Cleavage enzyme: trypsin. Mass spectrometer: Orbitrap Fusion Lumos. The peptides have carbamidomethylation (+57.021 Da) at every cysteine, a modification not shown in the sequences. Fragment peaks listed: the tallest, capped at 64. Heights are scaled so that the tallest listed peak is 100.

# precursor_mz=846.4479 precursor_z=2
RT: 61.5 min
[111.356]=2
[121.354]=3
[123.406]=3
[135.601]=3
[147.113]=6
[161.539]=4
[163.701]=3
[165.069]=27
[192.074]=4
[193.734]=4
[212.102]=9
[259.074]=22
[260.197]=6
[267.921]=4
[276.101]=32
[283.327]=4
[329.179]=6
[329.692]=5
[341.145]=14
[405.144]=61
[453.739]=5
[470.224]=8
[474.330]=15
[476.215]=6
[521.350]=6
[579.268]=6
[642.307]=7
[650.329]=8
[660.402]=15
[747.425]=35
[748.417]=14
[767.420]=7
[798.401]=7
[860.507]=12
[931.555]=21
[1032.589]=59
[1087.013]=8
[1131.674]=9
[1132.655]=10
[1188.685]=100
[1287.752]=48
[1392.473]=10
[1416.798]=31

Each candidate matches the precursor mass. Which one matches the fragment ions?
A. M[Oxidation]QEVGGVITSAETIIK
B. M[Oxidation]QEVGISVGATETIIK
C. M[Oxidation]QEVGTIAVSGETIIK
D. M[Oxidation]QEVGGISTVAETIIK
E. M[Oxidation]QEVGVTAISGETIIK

Candidate E: M[Oxidation]QEVGVTAISGETIIK. Counting the matched b and y ions gives 9 for A, 10 for B, 11 for C, 9 for D and 14 for E.

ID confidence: near certain, 99%
Annotation: [(147.11, "y(1)"), (260.20, "y(2)"), (474.33, "y(4)"), (660.40, "y(6)"), (747.43, "y(7)"), (860.51, "y(8)"), (931.56, "y(9)"), (1032.59, "y(10)"), (1131.67, "y(11)"), (1188.69, "y(12)"), (1287.75, "y(13)"), (1416.80, "y(14)"), (276.10, "b(2)"), (405.14, "b(3)"), (212.10, "b(2)-CH4SO"), (259.07, "b(2)-NH3"), (341.15, "b(3)-CH4SO")]